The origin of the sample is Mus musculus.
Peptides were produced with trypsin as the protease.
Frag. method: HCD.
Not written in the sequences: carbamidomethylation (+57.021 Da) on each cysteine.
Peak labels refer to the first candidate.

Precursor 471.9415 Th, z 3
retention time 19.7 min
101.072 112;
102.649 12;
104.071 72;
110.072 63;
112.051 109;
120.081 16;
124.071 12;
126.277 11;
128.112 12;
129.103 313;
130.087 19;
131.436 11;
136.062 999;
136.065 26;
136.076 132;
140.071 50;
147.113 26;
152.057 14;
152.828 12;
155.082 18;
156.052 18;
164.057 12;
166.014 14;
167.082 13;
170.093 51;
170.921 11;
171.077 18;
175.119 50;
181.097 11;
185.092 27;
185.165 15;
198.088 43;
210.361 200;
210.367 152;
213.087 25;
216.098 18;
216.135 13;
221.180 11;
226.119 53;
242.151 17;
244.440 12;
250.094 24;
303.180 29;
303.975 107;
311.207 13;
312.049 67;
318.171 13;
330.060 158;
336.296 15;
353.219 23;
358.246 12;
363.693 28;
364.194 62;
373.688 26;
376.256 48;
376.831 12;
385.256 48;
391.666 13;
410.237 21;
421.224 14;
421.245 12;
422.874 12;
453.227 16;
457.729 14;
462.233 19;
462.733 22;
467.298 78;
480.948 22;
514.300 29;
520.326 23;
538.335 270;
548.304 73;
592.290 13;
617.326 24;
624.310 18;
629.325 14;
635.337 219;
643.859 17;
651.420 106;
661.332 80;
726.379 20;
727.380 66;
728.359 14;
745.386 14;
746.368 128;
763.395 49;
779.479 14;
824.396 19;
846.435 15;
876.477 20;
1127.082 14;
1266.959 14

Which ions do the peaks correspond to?
y(1) +K at 147.11; y(3) +KT at 376.26; y(5) +GD at 548.30; y(6) +S at 635.34; y(6)(2+) at 318.17; y(7) +Q at 763.40; y(8) +I at 876.48; y(12)(3+) at 410.24; b(5) at 467.30; b(6) +A at 538.34; b(7) +I at 651.42; b(8) +Q at 779.48; y(1)-H2O at 129.10; y(1)-NH3 at 130.09; y(3)-H2O at 358.25; y(6)-H2O at 617.33; y(7)-H2O at 745.39; y(7)-NH3 at 746.37; y(7)-NH3(2+) at 373.69; b(6)-H2O at 520.33; internal GPA at 226.12; internal PALA at 353.22; imm. Q at 101.07

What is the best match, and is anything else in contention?
KGPALAIQSGDKTK, probability 0.99
Likely co-fragmented peptide: QSPDEPLR, charge 2, m/z 471.24; its peaks: y(1) at 175.12; b(2) at 216.10; y(3) at 385.26; y(4) at 514.30; y(5) at 629.33; y(6) at 726.38